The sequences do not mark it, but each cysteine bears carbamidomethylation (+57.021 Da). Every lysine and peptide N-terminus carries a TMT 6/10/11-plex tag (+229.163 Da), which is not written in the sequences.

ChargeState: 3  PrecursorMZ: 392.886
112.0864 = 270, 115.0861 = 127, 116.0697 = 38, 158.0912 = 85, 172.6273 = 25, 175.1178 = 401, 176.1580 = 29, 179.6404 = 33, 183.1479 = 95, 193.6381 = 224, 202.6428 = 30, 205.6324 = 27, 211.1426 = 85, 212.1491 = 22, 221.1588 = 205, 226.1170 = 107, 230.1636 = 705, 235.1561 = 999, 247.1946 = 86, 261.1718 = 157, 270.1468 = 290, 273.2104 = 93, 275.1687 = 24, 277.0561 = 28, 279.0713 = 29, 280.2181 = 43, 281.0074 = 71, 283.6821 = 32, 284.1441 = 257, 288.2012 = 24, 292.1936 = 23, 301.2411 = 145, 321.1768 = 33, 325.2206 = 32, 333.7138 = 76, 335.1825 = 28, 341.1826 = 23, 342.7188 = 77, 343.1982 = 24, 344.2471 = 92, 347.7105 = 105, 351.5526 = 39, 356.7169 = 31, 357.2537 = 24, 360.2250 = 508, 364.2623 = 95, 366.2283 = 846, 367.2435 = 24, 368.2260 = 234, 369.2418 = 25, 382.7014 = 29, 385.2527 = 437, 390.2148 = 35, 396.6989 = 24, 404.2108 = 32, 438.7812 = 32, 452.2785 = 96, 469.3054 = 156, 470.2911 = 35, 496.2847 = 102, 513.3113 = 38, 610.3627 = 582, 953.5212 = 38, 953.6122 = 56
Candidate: RT(+79.97)PQPLR (confident)
Molecular formula: C45[13C]4H87N15[15N]O15P
Intensity explained: 55%
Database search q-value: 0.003
Order taken from the database: none
Annotation:
imm. R-NH3: 112.0864
y(1)-NH3+: 158.0912
y(1)+: 175.1178
internal PL-CO: 183.1479
b(1)++: 193.6381
internal PL: 211.1426
internal PQ: 226.1170
b(2)-H3PO4++: 235.1561
internal T(+79.97)P: 279.0713
b(3)-H3PO4++: 283.6821
b(2)++: 284.1441
y(2)+: 288.2012
b(4)-H3PO4++: 347.7105
precursor-H3PO4+++: 360.2250
y(3)-H2O+: 367.2435
y(3)-NH3+: 368.2260
y(3)+: 385.2527
b(4)++: 396.6989
b(2)-H3PO4+: 469.3054
y(4)-NH3+: 496.2847
y(4)+: 513.3113
y(5)+: 610.3627

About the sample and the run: The sample was sourced from Chlamydomonas reinhardtii. The sample: method: TMT 6-plex, Q Exactive Plus. Digest: trypsin. Note that fragmentation was by HCD.